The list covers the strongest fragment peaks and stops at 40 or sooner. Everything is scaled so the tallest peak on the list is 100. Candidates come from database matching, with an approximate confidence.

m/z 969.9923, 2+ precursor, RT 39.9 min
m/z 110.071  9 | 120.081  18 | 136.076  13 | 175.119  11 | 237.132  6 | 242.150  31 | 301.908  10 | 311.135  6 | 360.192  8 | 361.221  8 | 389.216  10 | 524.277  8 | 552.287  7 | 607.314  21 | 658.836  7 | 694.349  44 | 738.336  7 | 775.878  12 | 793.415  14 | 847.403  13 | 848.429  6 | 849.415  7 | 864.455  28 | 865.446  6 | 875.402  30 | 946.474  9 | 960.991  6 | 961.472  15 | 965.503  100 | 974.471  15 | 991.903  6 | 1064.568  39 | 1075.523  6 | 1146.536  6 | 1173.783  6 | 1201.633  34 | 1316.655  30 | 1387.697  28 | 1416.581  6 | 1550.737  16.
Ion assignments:
m/z 965.50: y9+
m/z 694.35: y6+
m/z 1064.57: y10+
m/z 1201.63: y11+
m/z 242.15: b3+
m/z 875.40: b8+
m/z 1316.66: y12+
m/z 1387.70: y13+
m/z 864.46: y8+
m/z 607.31: y5+
m/z 120.08: Imm-F
m/z 1550.74: y14+
m/z 961.47: p-NH3++
m/z 974.47: b9+
m/z 793.42: y7+
m/z 847.40: b16++
m/z 136.08: Imm-Y
m/z 775.88: y14++
m/z 175.12: y1+
m/z 389.22: b4+
m/z 110.07: Imm-H
m/z 946.47: a9+
m/z 361.22: a4+
m/z 524.28: y10-NH3++
m/z 738.34: b7+
m/z 658.84: y12++
m/z 552.29: b5+
m/z 849.42: y15++
m/z 237.13: int. HV
m/z 311.14: int. FY
m/z 1075.52: b10+
m/z 1146.54: b11+
m/z 960.99: p-H2O++
First choice: AGLFYADHVTAVSPTYAR - 99%
Molecular formula: C89H131N23O26 | Precursor mass error: +3.3 ppm | Matched intensity: 93%

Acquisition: enzyme=trypsin. Precursors were fragmented using HCD; instrument: Q Exactive.